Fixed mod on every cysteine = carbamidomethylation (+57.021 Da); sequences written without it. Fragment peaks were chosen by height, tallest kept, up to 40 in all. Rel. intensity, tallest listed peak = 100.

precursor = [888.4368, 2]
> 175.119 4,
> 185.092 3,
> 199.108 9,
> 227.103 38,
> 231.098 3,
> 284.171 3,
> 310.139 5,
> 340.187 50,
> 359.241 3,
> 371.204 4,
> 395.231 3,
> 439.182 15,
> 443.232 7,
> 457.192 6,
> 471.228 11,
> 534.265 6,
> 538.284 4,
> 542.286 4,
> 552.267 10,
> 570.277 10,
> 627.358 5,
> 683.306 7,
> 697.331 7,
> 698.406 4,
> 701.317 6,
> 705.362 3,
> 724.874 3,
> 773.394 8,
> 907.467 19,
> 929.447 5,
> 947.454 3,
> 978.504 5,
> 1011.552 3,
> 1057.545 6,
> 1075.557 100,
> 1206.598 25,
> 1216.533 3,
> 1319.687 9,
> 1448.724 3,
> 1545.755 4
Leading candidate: ETPELMPAPIYYSHK (prob. 99%)
Molecular formula: C82H122N18O24S | Precursor error: -0.5 ppm | Explained intensity: 88% | Bonds covered: 11 of 14 | Order taken from the database: E1-T2, P9-I10, H14-K15
Interpreted peaks:
* 1075.557 = y9
* 340.187 = internal-PEL
* 227.103 = internal-PE
* 1206.598 = y10
* 907.467 = y7
* 439.182 = b4-H2O
* 471.228 = internal-PELM
* 552.267 = b5-H2O
* 570.277 = b5
* 199.108 = internal-TP
* 1319.687 = y11
* 773.394 = y13 2+
* 683.306 = b6-H2O
* 697.331 = y5
* 457.192 = b4
* 534.265 = y4
* 701.317 = b6
* 1057.545 = y9-H2O
* 978.504 = y8
* 310.139 = b3-H2O
* 371.204 = y3
* 542.286 = a5
* 538.284 = y9 2+
* 231.098 = b2
* 705.362 = internal-PAPIYY
* 1448.724 = y12
* 284.171 = y2

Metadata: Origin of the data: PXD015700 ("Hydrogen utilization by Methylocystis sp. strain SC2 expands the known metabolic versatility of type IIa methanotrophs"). The sample material stems from Methylocystis hydrogenophila. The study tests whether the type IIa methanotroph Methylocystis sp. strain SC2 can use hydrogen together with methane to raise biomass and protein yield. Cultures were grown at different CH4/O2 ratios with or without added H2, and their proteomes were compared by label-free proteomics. The protease used was trypsin. Spectra from Q Exactive.